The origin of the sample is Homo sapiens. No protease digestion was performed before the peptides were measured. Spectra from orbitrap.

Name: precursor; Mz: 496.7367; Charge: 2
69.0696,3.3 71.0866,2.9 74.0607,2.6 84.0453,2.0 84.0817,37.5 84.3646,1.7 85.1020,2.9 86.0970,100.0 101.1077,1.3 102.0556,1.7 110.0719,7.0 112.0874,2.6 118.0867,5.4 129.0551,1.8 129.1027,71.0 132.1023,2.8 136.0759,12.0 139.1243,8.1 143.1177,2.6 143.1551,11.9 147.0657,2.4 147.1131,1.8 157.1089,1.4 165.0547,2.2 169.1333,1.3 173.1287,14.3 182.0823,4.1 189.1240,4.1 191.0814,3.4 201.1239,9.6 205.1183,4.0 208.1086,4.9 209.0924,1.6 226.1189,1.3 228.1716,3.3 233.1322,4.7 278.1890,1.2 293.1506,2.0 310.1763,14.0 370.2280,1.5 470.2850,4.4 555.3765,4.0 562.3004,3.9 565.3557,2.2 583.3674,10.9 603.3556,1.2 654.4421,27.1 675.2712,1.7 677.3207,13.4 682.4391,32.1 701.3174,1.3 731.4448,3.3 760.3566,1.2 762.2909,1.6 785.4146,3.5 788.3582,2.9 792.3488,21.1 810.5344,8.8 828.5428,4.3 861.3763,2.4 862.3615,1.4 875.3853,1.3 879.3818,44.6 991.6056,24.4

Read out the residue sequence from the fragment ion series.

Neutral precursor mass: 991.459 Da, from m/z 496.7367 at charge 2+.

y ladder, read from the C-terminal end, beginning with water plus a proton (19.018):
y1 118.0867: +99.0689 = V
y2 205.1183: +87.0316 = S
y ion 562.3004: +357.1821 = a gap, not read here
y ion 677.3207: +115.0203 = D
y ion 792.3488: +115.0281 = D
y ion 879.3818: +87.0330 = S
MH+ exceeds the last y ion by 113.08, corresponding to L/I

Starting from a proton (1.007), the b series reads from the N-terminus:
b2 201.1239: +200.1166 = maybe L/I + S, or T + V; order not shown
b ion 701.3174: +500.1935 = a gap, not read here
b ion 788.3582: +87.0408 = S
b ion 875.3853: +87.0271 = S
End of the b ladder to MH+ - H2O: 99.07 = V

Joining the ladders at b 701.3174 and y 562.3004: 270.14 = maybe N + R; order not shown

From these steps alone: LSDD<gap 270.14>SSV. Mass does not tell L from I, so L stands for either.

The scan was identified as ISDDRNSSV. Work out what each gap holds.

270.14 Da is RN, whose residues add up to 270.144.
Its calculated mass is 991.457 Da, and the precursor gives 991.459.

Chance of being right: 99%
Annotated peaks:
118.0867,y1
205.1183,y2
562.3004,y5
677.3207,y6
792.3488,y7
879.3818,y8
201.1239,b2
701.3174,b6
788.3582,b7
875.3853,b8
861.3763,y8-H2O
862.3615,y8-NH3
173.1287,a2
760.3566,a7
86.0970,immonium L/I
112.0874,immonium R-NH3